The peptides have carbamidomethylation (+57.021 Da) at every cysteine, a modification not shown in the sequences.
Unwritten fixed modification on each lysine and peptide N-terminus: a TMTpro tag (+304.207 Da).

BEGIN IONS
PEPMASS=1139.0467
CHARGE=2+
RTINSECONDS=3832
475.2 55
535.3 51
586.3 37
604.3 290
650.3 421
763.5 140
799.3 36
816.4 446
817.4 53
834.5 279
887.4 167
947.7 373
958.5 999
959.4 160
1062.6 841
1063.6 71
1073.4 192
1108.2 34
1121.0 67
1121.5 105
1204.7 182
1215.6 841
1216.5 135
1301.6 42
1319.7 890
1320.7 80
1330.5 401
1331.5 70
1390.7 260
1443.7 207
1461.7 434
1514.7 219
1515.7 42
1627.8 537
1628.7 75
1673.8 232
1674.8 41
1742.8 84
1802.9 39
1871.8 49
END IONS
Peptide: TEDLAIDAADAAPDENEGR
Probability: 0.99
Calculated mass: 2276.0729 Da
Explained intensity: 97%
Bond coverage: 13 of 18
Peaks accounted for:
* 475.2 = y(4)
* 604.3 = y(5)
* 887.4 = y(8)
* 958.5 = y(9)
* 1073.4 = y(10)
* 1215.6 = y(12)
* 1330.5 = y(13)
* 1443.7 = y(14)
* 1514.7 = y(15)
* 1627.8 = y(16)
* 1742.8 = y(17)
* 1871.8 = y(18)
* 535.3 = b(2)
* 650.3 = b(3)
* 763.5 = b(4)
* 834.5 = b(5)
* 947.7 = b(6)
* 1062.6 = b(7)
* 1204.7 = b(9)
* 1319.7 = b(10)
* 1390.7 = b(11)
* 1461.7 = b(12)
* 1673.8 = b(14)
* 1802.9 = b(15)
* 586.3 = y(5)-H2O
* 799.3 = y(7)-NH3
* 1301.6 = b(10)-H2O
* 816.4 = y(7) or b(5)-H2O
* 959.4 = y(9) 13C
* 1063.6 = b(7) 13C
* 1216.5 = y(12) 13C
* 1320.7 = b(10) 13C
* 1331.5 = y(13) 13C
* 1515.7 = y(15) 13C
* 1628.7 = y(16) 13C
* 1674.8 = b(14) 13C

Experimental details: The material is from Streptomyces formicae. Recorded for this sample: material: whole-cell biomass; medium: SFM agar; time: 5 days growth. Cleavage enzyme: trypsin. The instrument was Orbitrap Eclipse, and the fragmentation method was CID. The fragment scans are low resolution (about ±0.5 m/z).